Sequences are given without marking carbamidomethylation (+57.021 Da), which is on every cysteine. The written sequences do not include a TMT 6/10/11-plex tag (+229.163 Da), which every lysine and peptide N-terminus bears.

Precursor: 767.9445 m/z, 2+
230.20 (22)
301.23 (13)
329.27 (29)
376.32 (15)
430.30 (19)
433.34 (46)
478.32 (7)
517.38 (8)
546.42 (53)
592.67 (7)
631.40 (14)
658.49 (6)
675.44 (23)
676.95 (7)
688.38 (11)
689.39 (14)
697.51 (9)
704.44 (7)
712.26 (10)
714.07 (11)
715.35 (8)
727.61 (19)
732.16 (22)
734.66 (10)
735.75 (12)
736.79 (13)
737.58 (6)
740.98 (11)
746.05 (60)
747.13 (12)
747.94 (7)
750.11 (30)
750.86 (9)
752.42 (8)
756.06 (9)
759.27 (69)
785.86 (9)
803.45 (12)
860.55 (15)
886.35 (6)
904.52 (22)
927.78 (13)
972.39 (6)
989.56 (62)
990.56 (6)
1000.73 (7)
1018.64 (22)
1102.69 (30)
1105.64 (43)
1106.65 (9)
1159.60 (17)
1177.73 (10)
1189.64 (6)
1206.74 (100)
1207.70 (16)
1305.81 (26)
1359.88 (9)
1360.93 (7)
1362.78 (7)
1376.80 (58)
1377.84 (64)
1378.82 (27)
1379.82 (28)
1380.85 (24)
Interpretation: VTSNTQELGK [99%]
Modified residues: only the fixed ones; Theoretical neutral mass: 1533.8768 Da; Precursor error: -1.5 ppm; Intensity explained: 53%; Bonds covered: 9 of 9; From protein: Serrate RNA effector molecule homolog (Srrt, Q99MR6); Residues whose order the peaks leave open: none
Annotated peaks: {"y9": 1206.74, "precursor-H2O^2": 759.27, "b7": 989.56, "y3": 546.42, "y2": 433.34, "y8": 1105.64, "b8": 1102.69, "b1": 329.27, "y4": 675.44, "y6": 904.52, "y7": 1018.64, "b2": 430.30, "b9": 1159.60, "y9 M+1": 1207.70, "b6": 860.55, "y1": 376.32, "b4": 631.40, "a1": 301.23, "y5": 803.45, "y8 M+1": 1106.65, "b5-NH3": 715.35, "b3": 517.38, "a5": 704.44, "y7-H2O": 1000.73, "y4-NH3": 658.49, "b7-NH3": 972.39, "y9-NH3": 1189.64, "b7 M+1": 990.56}

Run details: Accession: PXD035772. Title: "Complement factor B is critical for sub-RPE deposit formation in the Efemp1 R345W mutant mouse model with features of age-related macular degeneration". The sample was taken from Mus musculus. Enzymatic digestion was performed using trypsin. Acquisition: CID on Orbitrap Fusion Lumos. Fragment masses are of low resolution, good to about 0.5 m/z.